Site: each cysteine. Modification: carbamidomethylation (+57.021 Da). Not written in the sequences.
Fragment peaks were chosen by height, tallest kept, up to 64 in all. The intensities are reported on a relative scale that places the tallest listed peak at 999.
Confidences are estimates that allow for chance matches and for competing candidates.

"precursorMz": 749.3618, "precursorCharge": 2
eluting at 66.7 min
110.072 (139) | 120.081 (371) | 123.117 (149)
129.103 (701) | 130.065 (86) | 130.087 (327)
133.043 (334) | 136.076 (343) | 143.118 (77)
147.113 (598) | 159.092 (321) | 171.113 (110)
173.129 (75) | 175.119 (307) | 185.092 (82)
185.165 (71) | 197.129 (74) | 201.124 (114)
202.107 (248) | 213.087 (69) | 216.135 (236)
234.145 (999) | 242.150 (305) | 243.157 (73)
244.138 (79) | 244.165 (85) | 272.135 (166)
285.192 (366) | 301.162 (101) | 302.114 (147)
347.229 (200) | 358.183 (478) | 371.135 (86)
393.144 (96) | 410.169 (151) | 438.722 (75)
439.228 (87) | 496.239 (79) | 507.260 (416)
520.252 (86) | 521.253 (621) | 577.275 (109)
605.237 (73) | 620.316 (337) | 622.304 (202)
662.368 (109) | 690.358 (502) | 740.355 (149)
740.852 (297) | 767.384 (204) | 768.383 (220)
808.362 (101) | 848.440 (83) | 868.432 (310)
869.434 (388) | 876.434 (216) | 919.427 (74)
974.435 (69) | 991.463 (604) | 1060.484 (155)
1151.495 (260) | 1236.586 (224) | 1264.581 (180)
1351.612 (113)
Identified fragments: y1 +K = 147.113 | y2 +S = 234.145 | y3 +L = 347.229 | y4 +C = 507.260 | y6 +WD = 808.362 | b2 +RD = 272.135 | b4 +FT = 520.252 | b5 +G = 577.275 | b6 +L = 690.358 | b7 +W = 876.434 | b7++ = 438.722 | b8 +D = 991.463 | b8++ = 496.239 | b9 +C = 1151.495 | b10 +L = 1264.581 | b11 +S = 1351.612 | y1-H2O = 129.103 | y1-NH3 = 130.087 | y2-H2O = 216.135 | b8-NH3 = 974.435 | a2 = 244.138 | a6 = 662.368 | a7 = 848.440 | a10 = 1236.586 | parent-H2O++ = 740.355 | parent-NH3++ = 740.852 | internal-GL-CO = 143.118 | internal-GL = 171.113 | internal-LS-CO = 173.129 | internal-LS = 201.124 | internal-WD = 302.114 | Imm-F = 120.081 | Imm-C(cam) = 133.043 | Imm-W = 159.092
Hits:
1) RDFTGLWDCLSK | 99%
PTMs: only the fixed ones
Formula: C66H100N18O20S
Theoretical neutral mass: 1496.7082 Da
Precursor error: +0.6 ppm
Share of listed intensity explained: 59%
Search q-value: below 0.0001
From protein: ADP/ATP translocase (Esi_0211_0009, D7FR66)
Species: Ectocarpus siliculosus
Precursor neutral mass: 1496.709 Da
Residues whose order the peaks leave open: R1-D2, F3-T4

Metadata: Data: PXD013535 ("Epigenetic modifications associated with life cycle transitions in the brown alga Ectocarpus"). The sample was obtained from Ectocarpus siliculosus. Cleavage enzyme: trypsin. The instrument in this experiment was Q Exactive HF-X; ions were fragmented by HCD.